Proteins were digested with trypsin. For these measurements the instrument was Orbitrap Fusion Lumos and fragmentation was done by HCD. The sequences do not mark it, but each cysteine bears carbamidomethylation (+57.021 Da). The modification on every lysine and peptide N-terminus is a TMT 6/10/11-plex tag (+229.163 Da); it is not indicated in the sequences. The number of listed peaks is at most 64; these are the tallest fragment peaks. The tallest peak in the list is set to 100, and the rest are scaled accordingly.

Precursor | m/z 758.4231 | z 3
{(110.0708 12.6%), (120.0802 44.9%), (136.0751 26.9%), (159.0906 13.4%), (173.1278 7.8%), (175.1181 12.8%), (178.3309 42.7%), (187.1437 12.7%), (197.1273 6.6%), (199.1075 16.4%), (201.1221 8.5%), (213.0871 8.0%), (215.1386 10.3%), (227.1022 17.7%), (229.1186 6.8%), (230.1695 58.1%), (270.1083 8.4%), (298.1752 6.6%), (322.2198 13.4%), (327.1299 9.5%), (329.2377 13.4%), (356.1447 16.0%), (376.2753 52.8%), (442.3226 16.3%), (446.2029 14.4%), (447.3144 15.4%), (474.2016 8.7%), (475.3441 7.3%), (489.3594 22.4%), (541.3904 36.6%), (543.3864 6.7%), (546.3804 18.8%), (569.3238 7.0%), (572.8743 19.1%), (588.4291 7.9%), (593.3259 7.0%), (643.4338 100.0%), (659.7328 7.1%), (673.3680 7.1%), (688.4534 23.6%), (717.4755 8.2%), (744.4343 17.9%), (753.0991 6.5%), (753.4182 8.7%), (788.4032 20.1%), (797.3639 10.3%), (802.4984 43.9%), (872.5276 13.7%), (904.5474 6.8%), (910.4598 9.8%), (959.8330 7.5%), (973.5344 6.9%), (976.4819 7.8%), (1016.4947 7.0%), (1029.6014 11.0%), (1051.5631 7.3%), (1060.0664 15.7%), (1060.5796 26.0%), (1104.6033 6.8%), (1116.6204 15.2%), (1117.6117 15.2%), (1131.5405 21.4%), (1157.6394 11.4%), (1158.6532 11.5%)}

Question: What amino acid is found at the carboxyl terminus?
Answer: K (lysine).

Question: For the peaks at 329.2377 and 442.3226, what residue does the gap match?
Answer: gap=113.0849; residue=leucine or isoleucine (L/I); residue mass=113.0841

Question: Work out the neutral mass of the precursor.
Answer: 2272.247 Da, obtained as 3 × (m/z − 1.00728).

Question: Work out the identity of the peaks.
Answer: y1 +K 376.28 | y2 +L 489.36 | y3 +G 546.38 | y4 +P 643.43 | y4++ 322.22 | y7 +GGF 904.55 | y9 +PD 1116.62 | b1 +V 329.24 | b2 +L 442.32 | b3 +V 541.39 | b4 +F 688.45 | b5 +N 802.50 | b8 +PEE 1157.64 | PDG internal 270.11 | PDGG internal 327.13 | PEE internal 356.14 | PDGGF internal 474.20 | imm F 120.08 | tag ion 230.17

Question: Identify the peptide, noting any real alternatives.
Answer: VLVFNPEEPDGGFPGLK, firm, 99%